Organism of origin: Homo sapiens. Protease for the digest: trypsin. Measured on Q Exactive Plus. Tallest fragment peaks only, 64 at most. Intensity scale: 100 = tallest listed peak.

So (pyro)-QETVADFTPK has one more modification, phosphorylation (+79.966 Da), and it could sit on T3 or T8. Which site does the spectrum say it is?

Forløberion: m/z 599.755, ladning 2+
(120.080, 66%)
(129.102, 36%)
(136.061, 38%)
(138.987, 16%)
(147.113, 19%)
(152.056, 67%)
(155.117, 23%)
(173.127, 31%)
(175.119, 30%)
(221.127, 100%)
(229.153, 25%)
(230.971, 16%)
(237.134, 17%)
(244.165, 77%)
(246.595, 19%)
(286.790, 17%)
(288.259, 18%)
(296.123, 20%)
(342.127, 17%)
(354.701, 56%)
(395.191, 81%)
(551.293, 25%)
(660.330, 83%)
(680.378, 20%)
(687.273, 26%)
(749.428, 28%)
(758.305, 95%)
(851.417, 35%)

T8 is the site: (pyro)-QETVADFT(ph)PK. The observation of b_3 at 342.127, y_5 at 687.273 and y_6 at 758.305 is consistent with T8 and inconsistent with T3.

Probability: 99%
Assigned peaks:
y_1 +K: 147.113
y_2 +P: 244.165
y_5 +DFT(ph): 687.273
y_6 +A: 758.305
b_3 +(pyro)-QET: 342.127
y_1-H2O: 129.102
y_6-H3PO4: 660.330
F immonium: 120.080